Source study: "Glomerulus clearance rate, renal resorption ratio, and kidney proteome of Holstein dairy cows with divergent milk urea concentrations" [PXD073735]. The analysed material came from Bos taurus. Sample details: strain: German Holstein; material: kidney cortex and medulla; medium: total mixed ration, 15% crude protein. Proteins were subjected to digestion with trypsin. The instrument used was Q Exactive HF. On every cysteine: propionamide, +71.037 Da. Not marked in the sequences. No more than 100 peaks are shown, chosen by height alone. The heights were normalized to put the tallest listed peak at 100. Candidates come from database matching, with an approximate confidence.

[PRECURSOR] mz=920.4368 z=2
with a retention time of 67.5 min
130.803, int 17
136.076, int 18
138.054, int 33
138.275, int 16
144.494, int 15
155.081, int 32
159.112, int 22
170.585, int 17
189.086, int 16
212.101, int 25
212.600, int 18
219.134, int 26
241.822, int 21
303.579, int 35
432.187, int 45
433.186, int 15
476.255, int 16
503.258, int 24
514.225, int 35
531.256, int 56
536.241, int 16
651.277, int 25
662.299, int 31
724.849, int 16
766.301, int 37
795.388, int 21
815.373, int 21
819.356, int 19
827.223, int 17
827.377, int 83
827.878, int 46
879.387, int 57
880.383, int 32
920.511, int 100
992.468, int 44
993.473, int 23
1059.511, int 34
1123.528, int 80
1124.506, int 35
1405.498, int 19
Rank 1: SVPGYNVMILDDNM(+15.99)QK - high
Modifications: oxidation on M14; Molecular formula: C78H126N20O27S2; Calculated mass: 1838.8543 Da; Error: +2.6 ppm; Share of listed intensity explained: 54%; Source protein: Acyl-CoA synthetase short-chain family member 3, mitochondrial (ACSS3, A7MB45); Organism: Bos taurus; Neutral mass: 1838.859 Da; Order not fixed by the main ion series: S1-V2, P3-V7, N13-K16
Annotation: 136.076 (imm(Y)) | 159.112 (a2) | 432.187 (PGYN internal) | 433.186 (PGYN internal 13C) | 531.256 (PGYNV internal) | 536.241 (y4) | 651.277 (y5) | 662.299 (PGYNVM internal) | 766.301 (y6) | 795.388 (y14-CH4SO²⁺) | 827.377 (y14²⁺) | 827.878 (y14²⁺ 13C) | 879.387 (y7) | 880.383 (y7 13C) | 992.468 (y8) | 993.473 (y8 13C) | 1059.511 (y9-CH4SO) | 1123.528 (y9)